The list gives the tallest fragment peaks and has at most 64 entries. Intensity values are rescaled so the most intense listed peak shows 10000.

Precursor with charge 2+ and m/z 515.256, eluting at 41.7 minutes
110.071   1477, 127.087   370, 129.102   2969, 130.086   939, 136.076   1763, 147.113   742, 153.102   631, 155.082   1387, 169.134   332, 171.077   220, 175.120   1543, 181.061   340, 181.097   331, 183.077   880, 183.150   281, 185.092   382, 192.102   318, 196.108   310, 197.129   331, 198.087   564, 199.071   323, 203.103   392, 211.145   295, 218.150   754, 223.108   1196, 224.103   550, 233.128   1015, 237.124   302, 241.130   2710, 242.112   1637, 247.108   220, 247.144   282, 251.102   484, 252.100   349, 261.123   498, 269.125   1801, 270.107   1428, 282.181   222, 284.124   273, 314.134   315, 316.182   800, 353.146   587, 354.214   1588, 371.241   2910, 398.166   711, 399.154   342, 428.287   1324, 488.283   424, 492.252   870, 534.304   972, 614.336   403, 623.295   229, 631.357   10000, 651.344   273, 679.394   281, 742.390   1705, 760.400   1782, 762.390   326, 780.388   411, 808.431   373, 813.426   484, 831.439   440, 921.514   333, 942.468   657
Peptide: N[Ammonia-loss]TAEPYPVR
Probability correct: 75%
Observed mass: 1028.497 Da
Labelled peaks: 136.076 = Imm-Y | 169.134 = int. PV-CO | 171.077 = a2 | 175.120 = y1 | 181.061 = b2-H2O | 197.129 = int. PV | 199.071 = b2 | 233.128 = int. PY-CO | 242.112 = a3 | 252.100 = b3-H2O | 261.123 = int. PY | 270.107 = b3 | 316.182 = y5^2+ | 354.214 = y3-NH3 | 371.241 = y3 | 399.154 = b4 | 534.304 = y4 | 614.336 = y5-NH3 | 631.357 = y5 | 742.390 = y6-H2O | 760.400 = y6 | 813.426 = y7-H2O | 831.439 = y7

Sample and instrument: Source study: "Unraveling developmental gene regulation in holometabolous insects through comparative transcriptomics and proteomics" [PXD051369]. The sample analysed here came from Bombyx mori. Conditions of this sample: material: whole animal; time: egg, freshly laid (white); stage: egg. The proteins were cleaved with trypsin. For these measurements the instrument was Orbitrap Exploris 480 and fragmentation was done by HCD.